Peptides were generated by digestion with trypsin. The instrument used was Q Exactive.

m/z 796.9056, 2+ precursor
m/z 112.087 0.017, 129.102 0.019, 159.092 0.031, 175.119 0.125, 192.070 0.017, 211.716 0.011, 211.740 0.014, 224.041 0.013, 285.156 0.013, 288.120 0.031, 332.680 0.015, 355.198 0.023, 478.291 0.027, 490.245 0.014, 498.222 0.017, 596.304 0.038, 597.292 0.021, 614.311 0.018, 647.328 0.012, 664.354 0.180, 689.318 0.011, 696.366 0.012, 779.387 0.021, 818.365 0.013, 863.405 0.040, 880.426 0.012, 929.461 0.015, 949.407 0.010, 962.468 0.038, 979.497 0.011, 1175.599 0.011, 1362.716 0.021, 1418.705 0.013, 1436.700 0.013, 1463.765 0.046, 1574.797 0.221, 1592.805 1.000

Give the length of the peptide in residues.
14 amino acid residues.

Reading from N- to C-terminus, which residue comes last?
R, that is, arginine.

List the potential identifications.
ETGLNVVTDGEFRR
Estimated confidence: confident, 99%

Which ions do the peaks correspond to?
175.119 y1; 478.291 y3; 664.354 y5; 779.387 y6; 880.426 y7; 979.497 y8; 490.245 y8^2; 1362.716 y12; 1463.765 y13; 288.120 b3; 614.311 b6; 929.461 b9; 1418.705 b13; 647.328 y5-NH3; 863.405 y7-NH3; 962.468 y8-NH3; 1175.599 y10-NH3; 498.222 b5-NH3; 596.304 b6-H2O; 597.292 b6-NH3; 696.366 b7-NH3; 1592.805 p; 285.156 internal GLN; 112.087 imm. R-NH3

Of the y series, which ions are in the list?
y1, y3, y5, y6, y7, y8, y12 and y13.

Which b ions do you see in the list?
b3, b6, b9 and b13.

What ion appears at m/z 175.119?
m/z 175.119 = y1; the last residue (R), charge 1+.